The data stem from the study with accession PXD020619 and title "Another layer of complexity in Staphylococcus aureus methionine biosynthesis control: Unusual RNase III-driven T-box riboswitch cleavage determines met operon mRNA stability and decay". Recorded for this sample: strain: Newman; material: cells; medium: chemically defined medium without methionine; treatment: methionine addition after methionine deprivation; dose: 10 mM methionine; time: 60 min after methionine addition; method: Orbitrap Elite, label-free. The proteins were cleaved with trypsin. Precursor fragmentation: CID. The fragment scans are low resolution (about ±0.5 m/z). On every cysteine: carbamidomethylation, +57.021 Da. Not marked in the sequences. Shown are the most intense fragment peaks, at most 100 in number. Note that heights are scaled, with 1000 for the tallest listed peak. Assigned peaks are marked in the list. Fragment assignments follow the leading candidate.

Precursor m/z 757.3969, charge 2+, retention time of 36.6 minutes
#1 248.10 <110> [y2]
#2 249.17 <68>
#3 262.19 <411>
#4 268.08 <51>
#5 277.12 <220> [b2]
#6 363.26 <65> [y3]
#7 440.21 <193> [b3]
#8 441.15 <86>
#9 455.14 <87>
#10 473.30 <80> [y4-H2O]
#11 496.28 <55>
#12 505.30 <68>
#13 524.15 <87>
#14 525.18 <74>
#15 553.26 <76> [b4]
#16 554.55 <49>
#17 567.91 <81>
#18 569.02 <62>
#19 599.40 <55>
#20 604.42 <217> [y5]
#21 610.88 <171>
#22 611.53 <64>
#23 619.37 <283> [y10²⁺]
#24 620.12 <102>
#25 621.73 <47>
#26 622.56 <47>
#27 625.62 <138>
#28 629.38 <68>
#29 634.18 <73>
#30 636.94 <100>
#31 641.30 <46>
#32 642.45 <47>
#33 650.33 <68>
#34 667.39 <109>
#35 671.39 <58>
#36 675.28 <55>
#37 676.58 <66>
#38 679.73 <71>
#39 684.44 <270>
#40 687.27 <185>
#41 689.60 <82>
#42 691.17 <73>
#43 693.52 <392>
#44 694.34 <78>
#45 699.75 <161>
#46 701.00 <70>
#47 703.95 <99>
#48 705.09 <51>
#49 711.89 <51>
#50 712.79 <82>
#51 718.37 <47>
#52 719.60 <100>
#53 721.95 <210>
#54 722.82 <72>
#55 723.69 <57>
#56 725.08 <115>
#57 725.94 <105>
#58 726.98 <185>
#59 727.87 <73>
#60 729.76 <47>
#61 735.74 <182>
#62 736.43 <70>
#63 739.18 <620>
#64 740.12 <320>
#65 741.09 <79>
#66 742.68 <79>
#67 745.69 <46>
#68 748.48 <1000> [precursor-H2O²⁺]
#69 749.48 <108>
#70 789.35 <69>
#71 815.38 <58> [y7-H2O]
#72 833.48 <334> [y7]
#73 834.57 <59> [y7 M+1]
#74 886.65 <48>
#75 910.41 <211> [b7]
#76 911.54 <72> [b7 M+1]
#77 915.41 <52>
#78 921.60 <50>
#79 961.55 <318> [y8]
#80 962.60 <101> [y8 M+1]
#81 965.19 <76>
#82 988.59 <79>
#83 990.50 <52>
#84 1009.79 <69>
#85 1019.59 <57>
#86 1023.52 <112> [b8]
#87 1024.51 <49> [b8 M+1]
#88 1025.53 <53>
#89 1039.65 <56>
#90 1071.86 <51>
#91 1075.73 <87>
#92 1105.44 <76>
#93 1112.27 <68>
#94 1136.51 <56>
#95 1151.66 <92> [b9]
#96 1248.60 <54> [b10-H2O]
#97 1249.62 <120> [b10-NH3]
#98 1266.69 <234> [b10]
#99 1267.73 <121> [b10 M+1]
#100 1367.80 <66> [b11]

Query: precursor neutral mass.
That works out to 1512.779 Da: (m/z − 1.00728) × 2.

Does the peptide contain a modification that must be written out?
Modifications to report: none.

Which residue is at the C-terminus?
It is lysine (K).

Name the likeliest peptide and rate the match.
{"FEYIKNDLKDTK": "secure"}

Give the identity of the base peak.
m/z 748.48 is precursor-H2O²⁺: the whole peptide after loss of water.